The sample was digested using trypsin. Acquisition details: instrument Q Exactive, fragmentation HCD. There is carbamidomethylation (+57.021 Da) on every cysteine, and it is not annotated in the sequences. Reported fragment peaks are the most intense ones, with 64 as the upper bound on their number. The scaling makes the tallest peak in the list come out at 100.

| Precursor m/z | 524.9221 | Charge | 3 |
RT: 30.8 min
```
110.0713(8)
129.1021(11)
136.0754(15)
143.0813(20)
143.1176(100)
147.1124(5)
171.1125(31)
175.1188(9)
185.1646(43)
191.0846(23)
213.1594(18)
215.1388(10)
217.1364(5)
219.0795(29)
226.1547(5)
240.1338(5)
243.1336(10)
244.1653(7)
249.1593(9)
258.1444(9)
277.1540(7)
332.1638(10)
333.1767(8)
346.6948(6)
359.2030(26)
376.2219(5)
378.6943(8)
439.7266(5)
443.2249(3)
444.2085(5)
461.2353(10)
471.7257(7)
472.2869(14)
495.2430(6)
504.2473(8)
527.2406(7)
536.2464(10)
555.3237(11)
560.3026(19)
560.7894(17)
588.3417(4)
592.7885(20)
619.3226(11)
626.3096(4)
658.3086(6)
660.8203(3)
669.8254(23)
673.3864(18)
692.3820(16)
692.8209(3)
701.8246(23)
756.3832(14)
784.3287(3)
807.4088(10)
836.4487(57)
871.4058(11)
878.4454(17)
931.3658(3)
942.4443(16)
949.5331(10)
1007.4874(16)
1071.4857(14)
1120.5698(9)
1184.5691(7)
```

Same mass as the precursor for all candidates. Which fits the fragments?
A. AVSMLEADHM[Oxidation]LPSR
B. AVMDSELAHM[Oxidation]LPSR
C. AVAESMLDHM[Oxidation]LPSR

The answer is A.

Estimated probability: 99%
Fragment annotation: 143.12 is a2 | 171.11 is b2 | 219.08 is SM internal | 359.20 is y3 | 701.82 is y12(2+) | 669.83 is y12-CH4SO(2+) | 191.08 is SM-CO internal | 592.79 is y10(2+) | 560.79 is y10-CH4SO(2+) | 878.45 is y8-CH4SO | 692.38 is y6-CH4SO | 942.44 is y8 | 1007.49 is y9-CH4SO | 472.29 is y4 | 1071.49 is y9 | 756.38 is y6 | 871.41 is y7 | 555.32 is y5-CH4SO | 619.32 is y5 | 332.16 is SML internal | 215.14 is LE-CO internal | 807.41 is y7-CH4SO | 243.13 is LE internal | 536.25 is y9(2+) | 1120.57 is y10-CH4SO | 175.12 is y1 | 258.14 is b3 | 504.25 is y9-CH4SO(2+) | 110.07 is immonium H | 378.69 is y6(2+) | 527.24 is y9-H2O(2+) | 1184.57 is y10 | 471.73 is y8(2+) | 658.31 is y11(2+) | 346.69 is y6-CH4SO(2+) | 439.73 is y8-CH4SO(2+) | 240.13 is b3-H2O | 626.31 is y11-CH4SO(2+) | 692.82 is y12-H2O(2+)